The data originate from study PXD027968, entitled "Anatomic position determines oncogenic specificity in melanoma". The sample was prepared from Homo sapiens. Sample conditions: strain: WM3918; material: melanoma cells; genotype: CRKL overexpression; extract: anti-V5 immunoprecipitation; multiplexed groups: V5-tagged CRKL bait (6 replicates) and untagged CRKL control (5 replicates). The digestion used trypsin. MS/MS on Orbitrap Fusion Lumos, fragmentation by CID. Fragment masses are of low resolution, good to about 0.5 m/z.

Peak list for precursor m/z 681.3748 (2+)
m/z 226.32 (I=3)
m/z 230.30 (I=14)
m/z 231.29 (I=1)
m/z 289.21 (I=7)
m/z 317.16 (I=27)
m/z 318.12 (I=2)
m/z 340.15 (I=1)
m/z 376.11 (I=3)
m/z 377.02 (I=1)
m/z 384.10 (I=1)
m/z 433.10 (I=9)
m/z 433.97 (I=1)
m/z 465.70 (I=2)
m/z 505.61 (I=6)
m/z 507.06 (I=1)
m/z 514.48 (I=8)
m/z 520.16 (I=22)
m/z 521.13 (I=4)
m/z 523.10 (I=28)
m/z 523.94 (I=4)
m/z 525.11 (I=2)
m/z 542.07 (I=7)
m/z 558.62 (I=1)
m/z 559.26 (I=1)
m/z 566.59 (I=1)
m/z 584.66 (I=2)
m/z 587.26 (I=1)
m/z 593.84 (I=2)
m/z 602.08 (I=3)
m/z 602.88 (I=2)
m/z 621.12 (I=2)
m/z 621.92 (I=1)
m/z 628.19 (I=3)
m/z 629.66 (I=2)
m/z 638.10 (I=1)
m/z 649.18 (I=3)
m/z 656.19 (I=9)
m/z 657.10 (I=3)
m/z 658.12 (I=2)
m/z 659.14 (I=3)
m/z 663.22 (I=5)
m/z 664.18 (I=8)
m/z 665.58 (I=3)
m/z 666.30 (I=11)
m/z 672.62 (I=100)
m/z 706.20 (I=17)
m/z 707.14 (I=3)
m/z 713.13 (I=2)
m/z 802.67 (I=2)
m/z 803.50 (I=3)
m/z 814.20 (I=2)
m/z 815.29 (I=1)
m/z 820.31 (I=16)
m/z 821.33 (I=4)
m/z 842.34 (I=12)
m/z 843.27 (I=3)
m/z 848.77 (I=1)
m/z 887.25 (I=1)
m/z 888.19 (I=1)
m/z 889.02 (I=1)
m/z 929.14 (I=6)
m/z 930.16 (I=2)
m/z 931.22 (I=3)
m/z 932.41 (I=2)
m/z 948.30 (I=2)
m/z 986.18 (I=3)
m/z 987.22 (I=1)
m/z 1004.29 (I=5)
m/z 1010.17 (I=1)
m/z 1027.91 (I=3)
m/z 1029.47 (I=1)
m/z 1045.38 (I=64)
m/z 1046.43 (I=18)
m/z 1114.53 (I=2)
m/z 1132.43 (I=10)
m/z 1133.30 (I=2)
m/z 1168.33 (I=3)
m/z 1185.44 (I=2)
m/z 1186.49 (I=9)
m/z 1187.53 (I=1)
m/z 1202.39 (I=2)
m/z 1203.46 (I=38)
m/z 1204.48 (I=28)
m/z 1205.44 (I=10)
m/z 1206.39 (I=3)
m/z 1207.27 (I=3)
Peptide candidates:
  (+229.16)-SPQNGESGK(+229.16) (high)
Mods: a TMT 6/10/11-plex tag on the N-terminus and a TMT 6/10/11-plex tag on K9; Chemical formula: C51[13C]8H98N14[15N]2O20; Calculated monoisotopic mass: 1360.7352 Da; Share of listed intensity explained: 59%; From protein: Double-stranded RNA-binding protein Staufen homolog 2 (STAU2, Q9NUL3); Species: Homo sapiens; Precursor neutral mass: 1360.735 Da; Residues whose order the peaks leave open: P2-Q3
Marked peaks:
ion	m/z
precursor-H2O²⁺	672.62
y(8)	1045.38
y(8)²⁺	523.10
b(1)	317.16
y(3)	520.16
y(8) isotope	1046.43
y(5)	706.20
y(6)	820.31
b(6)	842.34
b(4)	656.19
y(2)	433.10
b(3)	542.07
y(6) isotope	821.33
y(3) isotope	521.13
y(5) isotope	707.14
y(1)	376.11
b(8)	986.18
y(7)-NH3	931.22
y(4)	649.18
b(6) isotope	843.27
b(4) isotope	657.10
a(4)	628.19
b(5)	713.13
y(7)-NH3 isotope	932.41
b(8) isotope	987.22
y(2) isotope	433.97
y(1) isotope	377.02